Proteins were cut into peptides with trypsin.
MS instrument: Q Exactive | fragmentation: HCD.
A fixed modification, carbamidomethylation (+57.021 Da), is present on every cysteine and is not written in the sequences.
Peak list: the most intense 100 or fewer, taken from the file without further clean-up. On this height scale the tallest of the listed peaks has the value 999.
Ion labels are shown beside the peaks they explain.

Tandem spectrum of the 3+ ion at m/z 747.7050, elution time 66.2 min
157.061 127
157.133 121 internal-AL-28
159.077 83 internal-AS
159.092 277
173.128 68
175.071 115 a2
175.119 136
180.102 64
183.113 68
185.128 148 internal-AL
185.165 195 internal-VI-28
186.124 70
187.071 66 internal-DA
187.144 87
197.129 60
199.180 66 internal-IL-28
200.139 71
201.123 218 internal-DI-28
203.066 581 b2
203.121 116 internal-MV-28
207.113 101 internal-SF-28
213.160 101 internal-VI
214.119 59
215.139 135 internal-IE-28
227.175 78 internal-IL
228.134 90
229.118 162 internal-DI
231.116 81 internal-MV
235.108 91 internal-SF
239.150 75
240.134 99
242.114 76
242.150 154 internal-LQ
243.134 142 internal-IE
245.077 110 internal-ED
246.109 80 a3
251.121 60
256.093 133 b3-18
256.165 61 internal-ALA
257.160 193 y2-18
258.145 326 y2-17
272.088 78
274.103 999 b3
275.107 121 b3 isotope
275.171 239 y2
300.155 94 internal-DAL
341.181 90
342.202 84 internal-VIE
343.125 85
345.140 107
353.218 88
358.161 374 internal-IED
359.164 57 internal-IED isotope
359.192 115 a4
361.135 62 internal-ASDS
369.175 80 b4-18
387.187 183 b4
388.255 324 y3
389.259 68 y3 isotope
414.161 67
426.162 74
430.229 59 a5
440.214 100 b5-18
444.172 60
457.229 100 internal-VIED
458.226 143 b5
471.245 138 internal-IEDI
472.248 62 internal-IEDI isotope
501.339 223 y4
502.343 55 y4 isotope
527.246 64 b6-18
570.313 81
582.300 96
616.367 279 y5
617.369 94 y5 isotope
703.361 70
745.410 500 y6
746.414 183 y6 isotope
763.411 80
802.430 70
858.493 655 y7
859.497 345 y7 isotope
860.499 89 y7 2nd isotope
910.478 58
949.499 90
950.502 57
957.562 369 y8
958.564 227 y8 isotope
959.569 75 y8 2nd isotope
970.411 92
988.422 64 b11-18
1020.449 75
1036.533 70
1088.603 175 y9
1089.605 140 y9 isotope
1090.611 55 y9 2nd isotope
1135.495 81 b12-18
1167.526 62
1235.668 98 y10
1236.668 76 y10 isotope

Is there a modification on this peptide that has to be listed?
The answer is no.

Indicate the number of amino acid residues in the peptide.
The peptide has 21 residues.

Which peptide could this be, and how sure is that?
* SDALASDSATSFMVIEDILQK | 99%

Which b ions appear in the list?
b2, b3, b4 and b5.

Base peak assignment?
m/z: 274.103 | Ion: b3 | Description: the first 3 residues (SDA), charge 1+

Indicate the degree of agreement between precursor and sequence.
The calculated m/z equals 747.7034; accordingly, the error equals +2.2 ppm.

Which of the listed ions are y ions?
y2, y3, y4, y5, y6, y7, y8, y9 and y10.